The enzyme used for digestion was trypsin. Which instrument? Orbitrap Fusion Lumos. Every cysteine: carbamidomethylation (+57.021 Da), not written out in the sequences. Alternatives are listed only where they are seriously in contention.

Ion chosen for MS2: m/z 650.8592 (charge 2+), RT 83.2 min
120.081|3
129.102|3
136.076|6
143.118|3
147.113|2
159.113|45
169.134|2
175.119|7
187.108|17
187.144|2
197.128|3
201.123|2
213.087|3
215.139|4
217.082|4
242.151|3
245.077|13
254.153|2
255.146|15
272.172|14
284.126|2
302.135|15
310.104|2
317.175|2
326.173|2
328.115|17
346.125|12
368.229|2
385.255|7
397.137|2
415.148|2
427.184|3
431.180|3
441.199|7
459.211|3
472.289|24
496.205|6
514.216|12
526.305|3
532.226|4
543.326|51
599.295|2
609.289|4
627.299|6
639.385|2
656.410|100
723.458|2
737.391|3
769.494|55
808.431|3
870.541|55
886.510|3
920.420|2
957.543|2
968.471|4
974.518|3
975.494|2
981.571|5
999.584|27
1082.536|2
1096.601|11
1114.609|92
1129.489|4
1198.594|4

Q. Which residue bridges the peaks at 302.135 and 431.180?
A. A gap of 129.045 fits glutamate (E), residue mass 129.043.

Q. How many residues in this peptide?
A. Its length is 12 residues.

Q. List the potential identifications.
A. SVDETILASLPR
Conf.: high, 99%

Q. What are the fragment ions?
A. 159.113 a2, 175.119 y1, 187.108 b2, 187.144 int(TI-CO), 197.128 int(TI-H2O), 201.123 int(SL), 215.139 int(TI), 217.082 int(DE-CO), 245.077 int(DE), 255.146 y2-NH3, 272.172 y2, 284.126 b3-H2O, 302.135 b3, 328.115 int(DET-H2O), 346.125 int(DET), 368.229 y3-NH3, 385.255 y3, 431.180 b4, 459.211 int(DETI), 472.289 y4, 514.216 b5-H2O, 532.226 b5, 543.326 y5, 627.299 b6-H2O, 639.385 y6-NH3, 656.410 y6, 769.494 y7, 870.541 y8, 981.571 y9-H2O, 999.584 y9, 1096.601 y10-H2O, 1114.609 y10

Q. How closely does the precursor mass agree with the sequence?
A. Compared with the calculated m/z (650.8590), the error amounts to +0.3 ppm.

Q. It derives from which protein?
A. Amino acid transporter transmembrane domain-containing protein (g.14175, A0A1B6FX36, Cuerna arida), residues 331 to 342.

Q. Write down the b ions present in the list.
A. b2, b3, b4 and b5.

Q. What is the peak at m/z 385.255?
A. m/z 385.255 is labelled y3, which refers to the last 3 residues (LPR), charge 1+.